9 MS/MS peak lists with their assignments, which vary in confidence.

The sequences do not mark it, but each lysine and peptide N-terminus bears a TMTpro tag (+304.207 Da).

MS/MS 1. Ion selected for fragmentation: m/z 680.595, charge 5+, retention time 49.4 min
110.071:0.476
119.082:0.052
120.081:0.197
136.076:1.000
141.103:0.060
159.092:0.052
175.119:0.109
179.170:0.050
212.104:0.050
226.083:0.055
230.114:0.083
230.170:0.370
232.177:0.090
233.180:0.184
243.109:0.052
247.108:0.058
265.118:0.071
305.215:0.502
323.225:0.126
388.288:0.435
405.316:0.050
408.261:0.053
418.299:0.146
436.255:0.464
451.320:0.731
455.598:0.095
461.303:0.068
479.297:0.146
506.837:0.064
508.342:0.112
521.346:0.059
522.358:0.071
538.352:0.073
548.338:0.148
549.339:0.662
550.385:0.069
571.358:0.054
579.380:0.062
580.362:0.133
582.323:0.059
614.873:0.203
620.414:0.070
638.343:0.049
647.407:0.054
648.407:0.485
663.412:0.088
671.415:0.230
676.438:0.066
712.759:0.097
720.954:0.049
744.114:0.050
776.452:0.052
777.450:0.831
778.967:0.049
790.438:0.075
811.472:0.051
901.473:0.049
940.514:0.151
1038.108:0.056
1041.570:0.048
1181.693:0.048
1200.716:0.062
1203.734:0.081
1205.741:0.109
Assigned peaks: y1 +K 451.320, y2 +E 580.362, y3²⁺ +K 506.837, y4²⁺ +E 571.358, y5²⁺ +S 614.873, y6²⁺ +L 671.415, y7²⁺ +V 720.954, y9³⁺ +KD 663.412, y11³⁺ +NQ 744.114, b1 +M 436.255, b2 +L 549.339, b3 +V 648.407, b4 +E 777.450, b5 +Y 940.514, b6 +T 1041.570, a1 408.261, a2 521.346, a3 620.414, internal TQ-H2O 212.104, internal TQ 230.114, internal QN 243.109, internal YT-H2O 247.108, internal YT 265.118, internal KD 548.338, internal KDV 647.407, internal NQKD 790.438, immonium Y 136.076, whole tag 305.215
Top candidate: MLVEYTQNQKDVLSEKEK (99%)
Calculated monoisotopic mass: 3397.9273 Da
Protein's organism: Homo sapiens

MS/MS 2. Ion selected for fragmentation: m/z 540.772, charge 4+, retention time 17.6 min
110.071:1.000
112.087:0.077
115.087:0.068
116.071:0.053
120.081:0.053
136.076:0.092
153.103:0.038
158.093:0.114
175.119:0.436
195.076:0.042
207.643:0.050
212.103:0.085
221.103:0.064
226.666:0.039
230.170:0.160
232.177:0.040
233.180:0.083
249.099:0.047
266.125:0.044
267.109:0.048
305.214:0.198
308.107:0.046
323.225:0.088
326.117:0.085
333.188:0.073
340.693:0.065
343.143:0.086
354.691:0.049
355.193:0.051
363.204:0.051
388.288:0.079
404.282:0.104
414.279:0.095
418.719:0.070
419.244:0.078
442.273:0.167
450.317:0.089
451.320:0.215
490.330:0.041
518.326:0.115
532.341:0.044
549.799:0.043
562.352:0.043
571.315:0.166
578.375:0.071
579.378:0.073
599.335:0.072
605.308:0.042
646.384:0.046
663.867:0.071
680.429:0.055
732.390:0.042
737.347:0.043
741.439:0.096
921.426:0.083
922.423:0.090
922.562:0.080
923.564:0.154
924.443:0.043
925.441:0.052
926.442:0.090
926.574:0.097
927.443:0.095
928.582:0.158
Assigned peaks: y1 +R 175.119, y3 +LM 419.244, b1 +H 442.273, b2 +E 571.315, b3²⁺ +H 354.691, b4²⁺ +Q 418.719, y1-NH3 158.093, a1 414.279, immonium H 110.071, immonium R-NH3 112.087, whole tag 305.214
Top candidate: HEHQVM(ox)LM(ox)RQDLMR (80%); else something else (20%)

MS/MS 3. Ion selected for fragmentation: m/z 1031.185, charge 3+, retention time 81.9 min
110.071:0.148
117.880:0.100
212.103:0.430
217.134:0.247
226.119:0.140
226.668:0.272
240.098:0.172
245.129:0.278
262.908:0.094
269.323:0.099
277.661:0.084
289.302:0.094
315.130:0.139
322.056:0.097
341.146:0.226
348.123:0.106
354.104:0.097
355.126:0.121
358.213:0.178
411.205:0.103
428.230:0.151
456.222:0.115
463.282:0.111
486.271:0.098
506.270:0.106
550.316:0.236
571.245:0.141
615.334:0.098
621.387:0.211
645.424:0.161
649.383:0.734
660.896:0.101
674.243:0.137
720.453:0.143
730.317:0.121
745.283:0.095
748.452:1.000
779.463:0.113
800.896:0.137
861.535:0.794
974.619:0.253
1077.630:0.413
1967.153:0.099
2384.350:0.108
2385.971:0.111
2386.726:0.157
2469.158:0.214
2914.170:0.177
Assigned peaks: b2 +GT 463.282, b3 +S 550.316, b4 +V 649.383, b5 +V 748.452, b6 +L 861.535, b7 +I 974.619, b8 +C 1077.630, y3-H2O 315.130, y5-H2O 571.245, a4 621.387, a5 720.453, internal PQD 341.146, internal M(ox)EA 348.123, internal PFI 358.213, internal PNPF 456.222, internal PFIQ 486.271, internal PQDGM(ox)E 674.243
Top candidate: GTSVVLICPQDGM(ox)EAIPNPFIQQQDA (90%)
Calculated monoisotopic mass: 3090.5327 Da
Protein's organism: Homo sapiens

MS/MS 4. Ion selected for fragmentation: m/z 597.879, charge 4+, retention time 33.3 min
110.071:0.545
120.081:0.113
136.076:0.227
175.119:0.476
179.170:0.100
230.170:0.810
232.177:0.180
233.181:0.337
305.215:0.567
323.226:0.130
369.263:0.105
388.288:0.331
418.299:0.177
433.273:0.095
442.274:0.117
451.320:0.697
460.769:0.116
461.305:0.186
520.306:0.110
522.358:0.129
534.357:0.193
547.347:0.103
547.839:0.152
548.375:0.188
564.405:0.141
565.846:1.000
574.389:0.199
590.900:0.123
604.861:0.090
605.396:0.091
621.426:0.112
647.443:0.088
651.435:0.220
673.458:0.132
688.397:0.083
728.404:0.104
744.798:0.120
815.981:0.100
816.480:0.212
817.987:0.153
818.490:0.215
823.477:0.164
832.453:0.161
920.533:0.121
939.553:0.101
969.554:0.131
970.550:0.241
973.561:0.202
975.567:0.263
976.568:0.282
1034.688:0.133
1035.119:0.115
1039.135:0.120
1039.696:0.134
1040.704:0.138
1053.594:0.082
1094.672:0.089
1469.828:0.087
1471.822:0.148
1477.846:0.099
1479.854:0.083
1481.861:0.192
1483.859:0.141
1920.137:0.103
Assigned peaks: y1 +K 451.320, y2 +L 564.405, y3 +S 651.435, y5²⁺ +PK 590.900, b1²⁺ +K 369.263, b4 +LED 1094.672, b4²⁺ 547.839, b5²⁺ +N 604.861, y9-NH3²⁺ 817.987, whole tag 305.215, y9-NH3²⁺ isotope 818.490
Top candidate: KLEDNPKSLK (90%)
Calculated monoisotopic mass: 2387.4894 Da
Protein's organism: Homo sapiens

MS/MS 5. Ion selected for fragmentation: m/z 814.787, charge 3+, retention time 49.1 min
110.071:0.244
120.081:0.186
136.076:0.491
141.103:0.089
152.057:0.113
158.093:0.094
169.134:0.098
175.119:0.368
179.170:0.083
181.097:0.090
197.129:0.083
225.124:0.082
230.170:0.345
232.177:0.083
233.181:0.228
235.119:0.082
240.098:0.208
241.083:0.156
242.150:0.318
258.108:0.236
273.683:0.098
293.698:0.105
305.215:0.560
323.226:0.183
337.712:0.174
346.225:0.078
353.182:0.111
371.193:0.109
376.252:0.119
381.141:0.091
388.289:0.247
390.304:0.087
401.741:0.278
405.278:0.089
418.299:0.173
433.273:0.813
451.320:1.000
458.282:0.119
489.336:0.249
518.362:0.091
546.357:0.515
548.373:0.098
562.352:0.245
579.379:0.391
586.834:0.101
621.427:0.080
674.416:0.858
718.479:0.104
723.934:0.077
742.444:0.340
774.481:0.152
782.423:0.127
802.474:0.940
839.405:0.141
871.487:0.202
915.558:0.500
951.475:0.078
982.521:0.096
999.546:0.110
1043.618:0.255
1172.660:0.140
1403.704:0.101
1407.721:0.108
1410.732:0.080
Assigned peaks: y1 +K 451.320, y2 +Q 579.379, y3 +Y 742.444, y4 +E 871.487, y5 +Q 999.546, b1 +Q 433.273, b2 +L 546.357, b3 +Q 674.416, b4 +Q 802.474, b5 +L 915.558, b6 +Q 1043.618, b7 +E 1172.660, y2-NH3 562.352, y5-NH3 982.521, a1 405.278, a2 518.362, a4 774.481, internal QE-H2O 240.098, internal LQ 242.150, internal QE 258.108, internal LQE-H2O 353.182, internal LQE 371.193, immonium Y 136.076, whole tag 305.215
Top candidate: QLQQLQEGTLQEYQK (99%)
Calculated monoisotopic mass: 2441.3411 Da
Protein's organism: Homo sapiens

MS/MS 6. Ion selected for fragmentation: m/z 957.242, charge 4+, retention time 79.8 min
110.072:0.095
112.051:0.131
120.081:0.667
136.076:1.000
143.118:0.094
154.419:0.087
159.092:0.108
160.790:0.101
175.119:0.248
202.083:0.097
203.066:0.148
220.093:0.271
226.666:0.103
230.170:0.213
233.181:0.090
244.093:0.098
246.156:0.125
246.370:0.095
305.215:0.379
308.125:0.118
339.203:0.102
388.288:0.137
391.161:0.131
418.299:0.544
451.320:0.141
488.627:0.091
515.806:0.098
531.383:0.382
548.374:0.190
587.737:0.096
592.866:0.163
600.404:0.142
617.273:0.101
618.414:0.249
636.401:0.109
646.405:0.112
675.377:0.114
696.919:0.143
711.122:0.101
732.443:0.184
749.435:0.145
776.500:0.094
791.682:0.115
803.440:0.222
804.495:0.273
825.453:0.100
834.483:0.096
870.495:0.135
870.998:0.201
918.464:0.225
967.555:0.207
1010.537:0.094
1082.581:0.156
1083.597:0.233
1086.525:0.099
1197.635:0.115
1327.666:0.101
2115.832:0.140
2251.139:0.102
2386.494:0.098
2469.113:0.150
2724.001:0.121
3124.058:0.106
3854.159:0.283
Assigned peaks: y1 +R 175.119, y2 +A 246.156, y7 675.377, y8 +Q 803.440, y9 +D 918.464, b1 +I 418.299, b3 +VE 646.405, b7²⁺ 696.919, b8²⁺ +A 732.443, b10²⁺ +FE 870.495, b13²⁺ +YNM(ox) 1082.581, a3 618.414, internal FNE 391.161, immonium F 120.081, immonium Y 136.076, whole tag 305.215, b10²⁺ isotope 870.998
Top candidate: IVEEANKAFEYNM(ox)QIFNELDQAGSTLAR (90%)
Calculated monoisotopic mass: 3824.9540 Da
Protein's organism: Homo sapiens

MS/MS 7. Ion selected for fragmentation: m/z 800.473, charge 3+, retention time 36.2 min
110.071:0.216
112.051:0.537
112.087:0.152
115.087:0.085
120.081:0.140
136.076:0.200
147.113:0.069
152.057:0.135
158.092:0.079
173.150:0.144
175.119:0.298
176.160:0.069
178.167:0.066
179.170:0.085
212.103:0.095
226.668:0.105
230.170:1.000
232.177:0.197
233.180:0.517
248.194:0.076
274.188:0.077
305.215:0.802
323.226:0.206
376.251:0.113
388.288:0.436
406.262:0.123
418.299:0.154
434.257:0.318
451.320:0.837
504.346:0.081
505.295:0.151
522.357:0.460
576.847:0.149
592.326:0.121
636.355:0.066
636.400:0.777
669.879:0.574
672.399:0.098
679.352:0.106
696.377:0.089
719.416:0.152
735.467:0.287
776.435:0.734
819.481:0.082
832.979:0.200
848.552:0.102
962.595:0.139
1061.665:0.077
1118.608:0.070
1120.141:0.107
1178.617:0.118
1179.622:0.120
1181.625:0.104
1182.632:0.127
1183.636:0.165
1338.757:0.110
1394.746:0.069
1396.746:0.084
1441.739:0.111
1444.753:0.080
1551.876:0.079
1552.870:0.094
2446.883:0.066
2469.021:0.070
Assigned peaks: y1 +K 451.320, y2 +A 522.357, y3 +N 636.400, y4 +V 735.467, y5 +L 848.552, y6 +N 962.595, y7 +V 1061.665, b1 +E 434.257, b2 +A 505.295, b3 +S 592.326, b5²⁺ +KQ 576.847, b7 +AD 1338.757, b7²⁺ 669.879, b8²⁺ +V 719.416, b9 +N 1551.876, b9²⁺ 776.435, b10²⁺ +L 832.979, y2-H2O 504.346, a1 406.262, whole tag 305.215, b9 isotope 1552.870
Top candidate: EASKQADVNLVNAK (99%)
Calculated monoisotopic mass: 2398.4002 Da
Protein's organism: Homo sapiens

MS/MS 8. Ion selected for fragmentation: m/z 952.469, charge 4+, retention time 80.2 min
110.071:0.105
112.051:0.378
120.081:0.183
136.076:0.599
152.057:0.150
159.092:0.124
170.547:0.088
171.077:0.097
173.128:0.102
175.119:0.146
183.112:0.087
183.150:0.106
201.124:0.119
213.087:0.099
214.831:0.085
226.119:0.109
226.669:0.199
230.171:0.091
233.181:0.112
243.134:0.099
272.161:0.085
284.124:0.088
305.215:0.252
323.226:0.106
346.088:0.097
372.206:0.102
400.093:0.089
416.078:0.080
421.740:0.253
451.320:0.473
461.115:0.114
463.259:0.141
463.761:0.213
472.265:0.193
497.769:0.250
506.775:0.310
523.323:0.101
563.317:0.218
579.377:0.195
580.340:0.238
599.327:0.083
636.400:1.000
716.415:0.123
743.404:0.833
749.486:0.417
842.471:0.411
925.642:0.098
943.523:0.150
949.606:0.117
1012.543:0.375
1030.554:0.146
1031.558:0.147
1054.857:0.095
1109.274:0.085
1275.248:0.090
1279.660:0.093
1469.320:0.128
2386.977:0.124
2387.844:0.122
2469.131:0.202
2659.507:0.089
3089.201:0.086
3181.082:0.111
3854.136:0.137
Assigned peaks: y1 +K 451.320, y2 +Q 579.377, y3 +G 636.400, y4 +L 749.486, y6 +SL 949.606, b2 +FA 523.323, b3 +G 580.340, b4 +Y 743.404, b5 +V 842.471, b6 +T 943.523, b7 +S 1030.554, b7-H2O 1012.543, internal VT-CO 173.128, internal VT-H2O 183.112, internal VT 201.124, internal EL 243.134, internal SIA 272.161, internal DDD 346.088, internal DDDD 461.115, immonium F 120.081, immonium Y 136.076, whole tag 305.215, b7 isotope 1031.558
Top candidate: FAGYVTSIAATELEDDDDDYSSSTSLLGQK (90%)
Calculated monoisotopic mass: 3805.8555 Da
Protein's organism: Homo sapiens

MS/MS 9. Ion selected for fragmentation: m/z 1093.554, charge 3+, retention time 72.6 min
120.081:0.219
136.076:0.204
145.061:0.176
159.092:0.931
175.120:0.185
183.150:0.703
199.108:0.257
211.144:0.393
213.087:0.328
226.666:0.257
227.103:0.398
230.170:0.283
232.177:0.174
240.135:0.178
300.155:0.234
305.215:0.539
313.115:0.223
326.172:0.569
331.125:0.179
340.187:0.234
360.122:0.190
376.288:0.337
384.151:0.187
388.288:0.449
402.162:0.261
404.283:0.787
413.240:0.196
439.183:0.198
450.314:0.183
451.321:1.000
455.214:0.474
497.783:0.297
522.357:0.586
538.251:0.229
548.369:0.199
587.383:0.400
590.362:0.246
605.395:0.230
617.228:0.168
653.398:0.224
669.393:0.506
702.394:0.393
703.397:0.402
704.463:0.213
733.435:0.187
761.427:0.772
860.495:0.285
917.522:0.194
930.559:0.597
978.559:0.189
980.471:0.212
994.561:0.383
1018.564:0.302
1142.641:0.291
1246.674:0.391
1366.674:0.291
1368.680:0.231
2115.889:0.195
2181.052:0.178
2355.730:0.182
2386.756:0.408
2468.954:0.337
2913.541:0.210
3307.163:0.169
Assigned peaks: y1 +K 451.321, y2 +A 522.357, y3 +M(ox) 669.393, y6 +PEV 994.561, y6²⁺ 497.783, b1 +V 404.283, b2 +W 590.362, b4 +GN 761.427, b5 +V 860.495, b6 +G 917.522, b7 +T 1018.564, b9 +VE 1246.674, y3-CH4SO 605.395, y4-CH4SO 704.463, y6-CH4SO 930.559, y8-CH4SO 1142.641, a1 376.288, a4 733.435, internal DPI 326.172, internal PIE 340.187, internal PDPE 439.183, internal DPIE 455.214, internal PDPEV 538.251, immonium W 159.092, whole tag 305.215
Top candidate: VWGNVGTVEWADPIEDPDPEVM(ox)AK (90%)
Calculated monoisotopic mass: 3277.6462 Da
Protein's organism: Homo sapiens

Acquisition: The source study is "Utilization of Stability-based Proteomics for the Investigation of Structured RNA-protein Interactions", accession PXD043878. Sample: Homo sapiens. Digest: trypsin. Instrument: Orbitrap Exploris 480 (fragmentation by HCD).